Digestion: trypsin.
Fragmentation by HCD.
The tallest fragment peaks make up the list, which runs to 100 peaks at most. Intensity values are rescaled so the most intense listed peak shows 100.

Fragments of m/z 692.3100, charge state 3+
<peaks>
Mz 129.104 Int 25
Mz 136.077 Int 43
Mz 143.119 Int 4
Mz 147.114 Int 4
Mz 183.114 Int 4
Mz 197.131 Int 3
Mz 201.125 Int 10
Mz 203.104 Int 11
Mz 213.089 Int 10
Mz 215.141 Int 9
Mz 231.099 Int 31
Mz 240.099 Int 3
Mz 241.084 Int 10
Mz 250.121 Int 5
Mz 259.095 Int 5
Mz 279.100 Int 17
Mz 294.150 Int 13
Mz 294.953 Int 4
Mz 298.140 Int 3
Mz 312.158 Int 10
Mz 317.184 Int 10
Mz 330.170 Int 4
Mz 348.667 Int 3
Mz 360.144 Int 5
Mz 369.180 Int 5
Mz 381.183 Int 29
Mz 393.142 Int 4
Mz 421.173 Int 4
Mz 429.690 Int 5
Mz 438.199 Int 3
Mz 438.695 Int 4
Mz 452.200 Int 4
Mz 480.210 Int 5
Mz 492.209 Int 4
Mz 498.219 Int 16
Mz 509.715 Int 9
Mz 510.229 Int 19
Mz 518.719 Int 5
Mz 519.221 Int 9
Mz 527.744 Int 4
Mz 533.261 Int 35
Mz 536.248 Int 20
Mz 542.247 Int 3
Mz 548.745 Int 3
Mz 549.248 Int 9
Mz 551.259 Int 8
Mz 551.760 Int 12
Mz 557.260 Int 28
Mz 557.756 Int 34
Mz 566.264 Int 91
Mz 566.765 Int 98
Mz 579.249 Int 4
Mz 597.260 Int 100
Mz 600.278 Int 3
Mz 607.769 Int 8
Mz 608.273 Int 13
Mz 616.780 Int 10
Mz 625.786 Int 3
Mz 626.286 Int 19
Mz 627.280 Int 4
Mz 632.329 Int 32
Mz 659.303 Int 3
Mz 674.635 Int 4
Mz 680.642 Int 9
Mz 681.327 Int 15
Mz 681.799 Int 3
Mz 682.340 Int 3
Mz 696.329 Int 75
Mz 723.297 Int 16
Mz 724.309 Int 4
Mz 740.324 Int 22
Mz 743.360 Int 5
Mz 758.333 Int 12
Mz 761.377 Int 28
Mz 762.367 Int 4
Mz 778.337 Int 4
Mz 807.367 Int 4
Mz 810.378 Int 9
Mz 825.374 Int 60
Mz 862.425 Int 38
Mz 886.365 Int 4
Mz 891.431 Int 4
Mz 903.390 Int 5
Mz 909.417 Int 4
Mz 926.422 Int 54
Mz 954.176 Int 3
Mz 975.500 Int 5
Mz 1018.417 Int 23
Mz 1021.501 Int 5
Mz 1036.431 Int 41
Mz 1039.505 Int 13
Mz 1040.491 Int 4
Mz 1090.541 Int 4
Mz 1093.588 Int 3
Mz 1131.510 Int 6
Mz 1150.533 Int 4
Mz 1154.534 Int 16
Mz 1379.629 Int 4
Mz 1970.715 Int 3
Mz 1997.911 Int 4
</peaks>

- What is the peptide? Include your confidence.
  EEKEQNYDLTEVSESM(+15.99)K 90%

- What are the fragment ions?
  129.104 → y1-H2O
136.077 → Imm-Y
147.114 → y1
197.131 → LT-H2O internal
215.141 → LT internal
231.099 → a2
241.084 → b2-H2O
259.095 → b2
279.100 → YD internal
294.150 → y2
312.158 → DLT-H2O internal
317.184 → y3-CH4SO
330.170 → DLT internal
348.667 → y6++
369.180 → b3-H2O
381.183 → y3
393.142 → NYD internal
452.200 → b7-H2O++
498.219 → b4-H2O
509.715 → b8-H2O++
510.229 → y4
518.719 → b8++
533.261 → y5-CH4SO
579.249 → y5-H2O
597.260 → y5
616.780 → b10-H2O++
625.786 → b10++
626.286 → b5-H2O
632.329 → y6-CH4SO
659.303 → y11++
681.799 → b11-NH3++
696.329 → y6
740.324 → b6-H2O
758.333 → b6
761.377 → y7-CH4SO
807.367 → y7-H2O
825.374 → y7
862.425 → y8-CH4SO
903.390 → b7-H2O
926.422 → y8
1018.417 → b8-H2O
1021.501 → y9-H2O
1036.431 → b8
1039.505 → y9
1090.541 → y10-CH4SO
1131.510 → b9-H2O
1154.534 → y10